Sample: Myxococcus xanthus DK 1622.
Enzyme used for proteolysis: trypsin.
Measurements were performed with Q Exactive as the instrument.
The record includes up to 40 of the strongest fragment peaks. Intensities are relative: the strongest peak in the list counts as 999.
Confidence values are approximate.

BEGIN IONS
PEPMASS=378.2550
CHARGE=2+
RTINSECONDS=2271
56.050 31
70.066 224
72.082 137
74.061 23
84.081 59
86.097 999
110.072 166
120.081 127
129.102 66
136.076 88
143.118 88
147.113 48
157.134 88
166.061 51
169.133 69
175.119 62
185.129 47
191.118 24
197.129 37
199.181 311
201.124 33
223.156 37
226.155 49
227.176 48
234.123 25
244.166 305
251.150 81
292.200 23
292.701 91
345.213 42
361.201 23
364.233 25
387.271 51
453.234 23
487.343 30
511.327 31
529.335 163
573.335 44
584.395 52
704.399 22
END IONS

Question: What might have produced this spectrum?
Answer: LIALTPK
P(correct): 99%

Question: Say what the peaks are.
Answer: 70.066 -> P immonium, 74.061 -> T immonium, 84.081 -> K-NH3 immonium, 86.097 -> L/I immonium, 129.102 -> y1-H2O, 147.113 -> y1, 157.134 -> int. IA-CO, 185.129 -> int. IA, 199.181 -> a2, 226.155 -> y2-H2O, 227.176 -> b2, 244.166 -> y2, 345.213 -> y3, 511.327 -> y5-H2O, 529.335 -> y5

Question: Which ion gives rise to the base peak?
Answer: It is L/I immonium at m/z 86.097: the immonium ion of leucine or isoleucine.

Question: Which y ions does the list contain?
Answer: y1, y2, y3 and y5.